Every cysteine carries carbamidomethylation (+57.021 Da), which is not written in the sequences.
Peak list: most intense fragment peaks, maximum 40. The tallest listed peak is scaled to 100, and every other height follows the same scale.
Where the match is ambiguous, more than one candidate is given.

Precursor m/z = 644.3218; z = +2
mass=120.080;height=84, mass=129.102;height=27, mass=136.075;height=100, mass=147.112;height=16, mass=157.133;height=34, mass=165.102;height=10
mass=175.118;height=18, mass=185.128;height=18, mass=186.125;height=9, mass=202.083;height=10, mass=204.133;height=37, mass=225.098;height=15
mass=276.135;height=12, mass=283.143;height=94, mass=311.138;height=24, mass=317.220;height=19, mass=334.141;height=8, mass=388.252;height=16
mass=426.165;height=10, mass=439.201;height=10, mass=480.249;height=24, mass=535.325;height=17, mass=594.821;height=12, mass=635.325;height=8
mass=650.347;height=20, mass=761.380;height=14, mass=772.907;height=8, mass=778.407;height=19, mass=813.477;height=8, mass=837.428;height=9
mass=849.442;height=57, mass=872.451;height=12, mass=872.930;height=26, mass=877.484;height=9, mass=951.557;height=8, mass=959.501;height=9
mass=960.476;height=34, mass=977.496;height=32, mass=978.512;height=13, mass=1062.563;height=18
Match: YFQAQDFALGK (99%)
Modifications: none
Theoretical neutral mass: 1286.6295 Da
Bonds covered: 9 of 10
Protein: Protein HGH1 homolog (CELE_Y54H5A.2, Q9BL64)
Protein positions: 45-55
Measured neutral mass: 1286.629 Da
Assigned peaks: 136.075 imm. Y, 283.143 a2, 120.080 imm. F, 849.442 y8, 204.133 y2, 157.133 AL-28 internal, 960.476 y9-17, 977.496 y9, 129.102 y1-18, 311.138 b2, 480.249 y9-18^2, 650.347 y6, 317.220 y3, 778.407 y7, 185.128 AL internal, 535.325 y5, 388.252 y4, 147.112 y1, 761.380 y7-17, 276.135 FQ internal, 439.201 b3, 334.141 DFA internal

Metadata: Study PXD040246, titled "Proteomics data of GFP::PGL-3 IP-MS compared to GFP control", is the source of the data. The sample was taken from Caenorhabditis elegans. The proteins underwent trypsin digestion. Fragmentation was carried out by HCD, with Orbitrap Exploris 480 as the instrument.